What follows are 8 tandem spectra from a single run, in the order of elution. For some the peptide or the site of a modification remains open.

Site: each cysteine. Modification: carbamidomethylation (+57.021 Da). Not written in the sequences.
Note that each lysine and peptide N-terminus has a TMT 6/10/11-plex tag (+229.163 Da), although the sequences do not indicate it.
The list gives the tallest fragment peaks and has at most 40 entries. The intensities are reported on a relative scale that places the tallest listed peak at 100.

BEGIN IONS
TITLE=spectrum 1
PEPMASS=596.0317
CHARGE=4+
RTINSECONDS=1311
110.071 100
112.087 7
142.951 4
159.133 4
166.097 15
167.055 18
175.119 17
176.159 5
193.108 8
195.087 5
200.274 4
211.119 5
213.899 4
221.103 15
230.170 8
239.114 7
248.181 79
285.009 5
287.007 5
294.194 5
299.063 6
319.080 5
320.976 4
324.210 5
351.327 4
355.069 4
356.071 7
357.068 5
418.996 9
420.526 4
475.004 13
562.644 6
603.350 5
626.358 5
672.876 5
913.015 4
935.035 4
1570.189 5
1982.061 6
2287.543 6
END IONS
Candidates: not identified

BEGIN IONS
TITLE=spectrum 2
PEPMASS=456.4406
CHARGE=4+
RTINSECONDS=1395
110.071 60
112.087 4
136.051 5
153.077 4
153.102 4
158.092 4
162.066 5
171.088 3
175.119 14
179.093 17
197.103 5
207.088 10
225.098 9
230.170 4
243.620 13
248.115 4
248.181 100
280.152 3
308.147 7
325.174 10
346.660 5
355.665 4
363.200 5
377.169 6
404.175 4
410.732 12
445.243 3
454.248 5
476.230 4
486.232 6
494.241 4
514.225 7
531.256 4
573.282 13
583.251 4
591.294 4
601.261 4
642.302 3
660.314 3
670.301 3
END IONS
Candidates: unidentified

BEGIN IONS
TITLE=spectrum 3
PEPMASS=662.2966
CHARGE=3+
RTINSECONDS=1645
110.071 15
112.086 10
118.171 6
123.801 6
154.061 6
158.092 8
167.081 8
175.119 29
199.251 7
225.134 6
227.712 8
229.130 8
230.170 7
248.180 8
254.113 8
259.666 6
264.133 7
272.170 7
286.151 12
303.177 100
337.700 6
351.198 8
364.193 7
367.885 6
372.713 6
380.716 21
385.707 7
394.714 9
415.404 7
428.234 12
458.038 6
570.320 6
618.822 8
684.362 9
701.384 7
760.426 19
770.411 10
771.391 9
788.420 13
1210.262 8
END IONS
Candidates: {"GFY(+79.97)TNS(+79.97)RRSSHQR": "10%", "GFY(+79.97)TNSRRS(+79.97)SHQR": "10%", "GFY(+79.97)T(+79.97)NSRRSSHQR": "10%"}
Peak annotations under the best match: 175.119 (y1), 303.177 (y2), 264.133 (y4(2+)), 770.411 (y6), 385.707 (y6(2+)), 158.092 (y1-NH3), 286.151 (y2-NH3), 110.071 (Imm-H), 112.086 (Imm-R-NH3), 230.170 (whole tag)

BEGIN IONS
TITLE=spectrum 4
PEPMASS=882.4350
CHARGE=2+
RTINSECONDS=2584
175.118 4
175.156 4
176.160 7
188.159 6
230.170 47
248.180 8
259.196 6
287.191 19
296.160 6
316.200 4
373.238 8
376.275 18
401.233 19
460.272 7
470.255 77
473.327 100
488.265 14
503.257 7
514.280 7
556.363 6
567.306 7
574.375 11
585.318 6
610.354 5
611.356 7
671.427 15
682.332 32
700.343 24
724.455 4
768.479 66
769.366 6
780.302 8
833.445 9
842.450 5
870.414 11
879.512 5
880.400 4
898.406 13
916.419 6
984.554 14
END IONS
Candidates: no peptide assigned

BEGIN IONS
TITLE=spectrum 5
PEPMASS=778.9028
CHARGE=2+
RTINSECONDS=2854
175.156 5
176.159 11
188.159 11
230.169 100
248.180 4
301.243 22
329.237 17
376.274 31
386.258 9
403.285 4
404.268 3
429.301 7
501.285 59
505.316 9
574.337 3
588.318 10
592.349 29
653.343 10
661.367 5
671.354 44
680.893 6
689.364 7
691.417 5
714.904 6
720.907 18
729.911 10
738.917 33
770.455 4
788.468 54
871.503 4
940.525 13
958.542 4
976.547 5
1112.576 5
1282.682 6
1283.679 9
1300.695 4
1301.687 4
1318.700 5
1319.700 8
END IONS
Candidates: not identified

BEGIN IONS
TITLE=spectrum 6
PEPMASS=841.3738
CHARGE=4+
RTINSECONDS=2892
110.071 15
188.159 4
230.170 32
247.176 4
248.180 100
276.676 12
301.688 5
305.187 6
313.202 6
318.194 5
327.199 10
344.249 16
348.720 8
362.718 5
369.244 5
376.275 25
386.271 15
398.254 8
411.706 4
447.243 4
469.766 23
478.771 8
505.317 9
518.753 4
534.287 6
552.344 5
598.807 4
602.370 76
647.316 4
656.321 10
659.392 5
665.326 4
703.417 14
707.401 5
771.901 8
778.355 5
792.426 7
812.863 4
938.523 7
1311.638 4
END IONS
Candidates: none found

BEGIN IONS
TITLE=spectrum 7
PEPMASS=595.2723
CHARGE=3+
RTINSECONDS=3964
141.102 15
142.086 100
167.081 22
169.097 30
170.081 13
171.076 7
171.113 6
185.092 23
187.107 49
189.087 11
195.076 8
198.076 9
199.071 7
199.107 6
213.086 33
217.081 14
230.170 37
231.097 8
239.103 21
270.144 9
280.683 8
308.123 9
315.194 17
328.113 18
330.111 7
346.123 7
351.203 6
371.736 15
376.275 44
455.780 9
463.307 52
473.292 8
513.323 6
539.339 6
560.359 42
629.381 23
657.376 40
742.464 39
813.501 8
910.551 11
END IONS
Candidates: no reliable match

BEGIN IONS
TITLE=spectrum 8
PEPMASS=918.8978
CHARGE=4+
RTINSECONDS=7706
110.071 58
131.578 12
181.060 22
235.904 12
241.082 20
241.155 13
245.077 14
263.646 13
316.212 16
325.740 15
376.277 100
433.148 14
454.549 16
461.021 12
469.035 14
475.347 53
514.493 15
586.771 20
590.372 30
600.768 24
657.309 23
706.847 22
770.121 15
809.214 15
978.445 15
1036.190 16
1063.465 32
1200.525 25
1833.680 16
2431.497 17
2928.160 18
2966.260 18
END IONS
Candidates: unassigned

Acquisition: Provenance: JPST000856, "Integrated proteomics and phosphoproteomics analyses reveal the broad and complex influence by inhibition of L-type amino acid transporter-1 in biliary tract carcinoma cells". The sample was taken from Homo sapiens. Four biliary tract cancer cell lines were treated with the LAT1-specific inhibitor JPH203 to examine changes in protein expression and phosphorylation signalling. Treated and control samples of each cell line were labelled with tandem mass tags and analysed as whole proteome and as IMAC-enriched phosphoproteome, each labelled set split into several fractions. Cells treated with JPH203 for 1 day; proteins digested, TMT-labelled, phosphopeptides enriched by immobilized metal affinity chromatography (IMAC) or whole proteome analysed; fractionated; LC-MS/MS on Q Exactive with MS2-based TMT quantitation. Sample conditions: strain: KKU-213; material: biliary tract cancer cells; extract: IMAC phosphopeptide enrichment. The proteins underwent trypsin digestion. Tandem mass spectra were obtained on Q Exactive.